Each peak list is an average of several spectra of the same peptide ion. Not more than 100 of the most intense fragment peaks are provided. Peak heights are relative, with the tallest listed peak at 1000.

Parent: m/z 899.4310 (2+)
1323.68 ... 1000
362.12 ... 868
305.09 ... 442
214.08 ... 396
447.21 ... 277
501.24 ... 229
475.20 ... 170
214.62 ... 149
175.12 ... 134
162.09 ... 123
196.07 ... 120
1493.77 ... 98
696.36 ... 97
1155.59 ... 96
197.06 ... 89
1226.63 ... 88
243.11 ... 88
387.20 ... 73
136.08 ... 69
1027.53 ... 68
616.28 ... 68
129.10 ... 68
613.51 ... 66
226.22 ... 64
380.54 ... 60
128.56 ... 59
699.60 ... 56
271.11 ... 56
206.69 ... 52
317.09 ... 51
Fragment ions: 175.12 y1; 387.20 y3; 501.24 y4; 616.28 y5; 1027.53 y9; 1155.59 y11; 1226.63 y12; 1323.68 y13; 1493.77 y15; 305.09 b3; 362.12 b4; 475.20 b5; 447.21 a5
ID: NSCGLPAGAVQAIDNPDR (firm)
PTMs: none; Share of listed intensity explained: 68%; Backbone bonds with an ion: 10 of 17

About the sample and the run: Taxonomy: Escherichia coli. The fragmentation method was HCD.